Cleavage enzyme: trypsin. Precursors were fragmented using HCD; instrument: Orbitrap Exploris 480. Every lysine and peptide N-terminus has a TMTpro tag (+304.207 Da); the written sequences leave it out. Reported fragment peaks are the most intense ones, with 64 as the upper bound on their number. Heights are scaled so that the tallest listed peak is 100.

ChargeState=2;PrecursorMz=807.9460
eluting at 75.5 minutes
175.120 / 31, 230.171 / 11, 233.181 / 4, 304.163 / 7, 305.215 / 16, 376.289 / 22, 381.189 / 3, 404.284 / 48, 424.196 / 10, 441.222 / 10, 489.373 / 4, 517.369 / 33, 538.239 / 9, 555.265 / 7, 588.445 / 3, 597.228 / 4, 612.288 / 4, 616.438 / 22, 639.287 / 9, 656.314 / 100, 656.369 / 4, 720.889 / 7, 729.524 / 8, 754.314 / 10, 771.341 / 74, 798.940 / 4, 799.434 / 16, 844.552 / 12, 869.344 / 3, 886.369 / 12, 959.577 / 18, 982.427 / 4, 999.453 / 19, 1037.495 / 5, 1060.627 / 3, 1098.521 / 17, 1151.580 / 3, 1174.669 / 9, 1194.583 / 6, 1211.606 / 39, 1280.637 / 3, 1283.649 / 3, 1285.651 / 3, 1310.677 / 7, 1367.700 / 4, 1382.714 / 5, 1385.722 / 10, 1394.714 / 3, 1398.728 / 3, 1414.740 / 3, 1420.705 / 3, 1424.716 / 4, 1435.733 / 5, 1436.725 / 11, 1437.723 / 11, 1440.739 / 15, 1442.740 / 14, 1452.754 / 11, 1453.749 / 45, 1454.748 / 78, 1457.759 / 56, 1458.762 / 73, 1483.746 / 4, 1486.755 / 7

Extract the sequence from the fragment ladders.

Precursor m/z 807.9460, charge 2+, neutral mass 1613.877 Da.

The y ladder begins at 19.018 (water plus a proton) and is read from the C-terminus:
y1 175.120: +156.102 = R
y2 304.163: +129.043 = E
y3 441.222: +137.059 = H
y4 555.265: +114.043 = N
y5 656.314: +101.049 = T
y6 771.341: +115.027 = D
y7 886.369: +115.028 = D
y8 999.453: +113.084 = L/I
y9 1098.521: +99.068 = V
y10 1211.606: +113.085 = L/I
From the end of the y ladder to the whole peptide (MH+): 403.28 = V with the terminal +304.21

From the N-terminus, the b series, with one proton (1.007) as its origin:
b1 404.284: +403.277 = V with the terminal +304.21
b2 517.369: +113.085 = L/I
b3 616.438: +99.069 = V
b4 729.524: +113.086 = L/I
b5 844.552: +115.028 = D
b6 959.577: +115.025 = D
b7 1060.627: +101.050 = T
b8 1174.669: +114.042 = N
Delta mass, final b ion to full peptide (MH+ minus water): 422.21 = residues left unassigned

The match is the peptide VLVLDDTNHER. Its calculated mass is 1613.870 Da. The mass differences alone cannot distinguish L from I.

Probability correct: 99%
Fragment matches: y1 175.120 | y2 304.163 | tag ion 305.215 | a1 376.289 | b1 404.284 | y3-NH3 424.196 | y3 441.222 | a2 489.373 | b2 517.369 | y4-NH3 538.239 | y4 555.265 | a3 588.445 | b3 616.438 | y5-NH3 639.287 | y5 656.314 | b9^2+ 656.369 | b10^2+ 720.889 | b4 729.524 | y6-NH3 754.314 | y6 771.341 | precursor-H2O^2+ 798.940 | precursor-NH3^2+ 799.434 | b5 844.552 | y7-NH3 869.344 | y7 886.369 | b6 959.577 | y8-NH3 982.427 | y8 999.453 | b7 1060.627 | y9 1098.521 | b8 1174.669 | y10-NH3 1194.583 | y10 1211.606